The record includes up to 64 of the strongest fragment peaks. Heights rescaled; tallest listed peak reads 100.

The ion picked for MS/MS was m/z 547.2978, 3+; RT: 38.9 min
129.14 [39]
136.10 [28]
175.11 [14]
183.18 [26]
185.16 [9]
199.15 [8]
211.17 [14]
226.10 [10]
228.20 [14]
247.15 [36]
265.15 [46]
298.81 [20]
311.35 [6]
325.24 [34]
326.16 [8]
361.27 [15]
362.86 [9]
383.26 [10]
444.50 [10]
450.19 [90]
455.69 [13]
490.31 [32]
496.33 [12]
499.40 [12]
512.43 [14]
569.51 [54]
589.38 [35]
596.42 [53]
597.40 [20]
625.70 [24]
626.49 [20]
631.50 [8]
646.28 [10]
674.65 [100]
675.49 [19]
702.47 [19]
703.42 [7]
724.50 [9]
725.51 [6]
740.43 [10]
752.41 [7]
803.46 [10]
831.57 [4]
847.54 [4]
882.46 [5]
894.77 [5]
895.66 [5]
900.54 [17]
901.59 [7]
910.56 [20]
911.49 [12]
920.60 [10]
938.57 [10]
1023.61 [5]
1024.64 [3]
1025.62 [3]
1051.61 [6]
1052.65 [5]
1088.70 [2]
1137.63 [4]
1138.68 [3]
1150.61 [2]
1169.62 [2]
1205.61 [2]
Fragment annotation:
175.11 → y1 +R
499.40 → y4 +PQV
596.42 → y5 +P
724.50 → y6 +K
362.86 → y6 2+
910.56 → y8 +GE
455.69 → y8 2+
1023.61 → y9 +I
512.43 → y9 2+
1137.63 → y10 +N
569.51 → y10 2+
674.65 → y12 2+ +PL
265.15 → a2
589.38 → a5
702.47 → a6
450.19 → y12 3+ or b8-H2O 2+
136.10 → imm(Y)
597.40 → y5 M+1
911.49 → y8 M+1
1024.64 → y9 M+1
1138.68 → y10 M+1
Putative IDs:
#1 EYPLNIGEKPPQVR - high
Mods: none; Theoretical neutral mass: 1638.8730 Da; Matched intensity: 53%; Bond coverage: 8 of 13; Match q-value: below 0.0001; Organism: Mus musculus; Precursor neutral mass: 1638.872 Da; Order taken from the database: E1-Y2, P3-L4, G7-E8, P11-V13

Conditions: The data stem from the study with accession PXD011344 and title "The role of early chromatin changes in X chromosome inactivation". The analysed material came from Mus musculus. Experimental condition: strain: TX1072 female embryonic stem cell line or derived clone; material: embryonic stem cell nuclear extract; extract: anti-FLAG immunoprecipitation, on-bead digest. The digest was prepared with trypsin. Instrument = Orbitrap Fusion; fragmentation = HCD. MS2 resolution: low (0.5 m/z tolerance).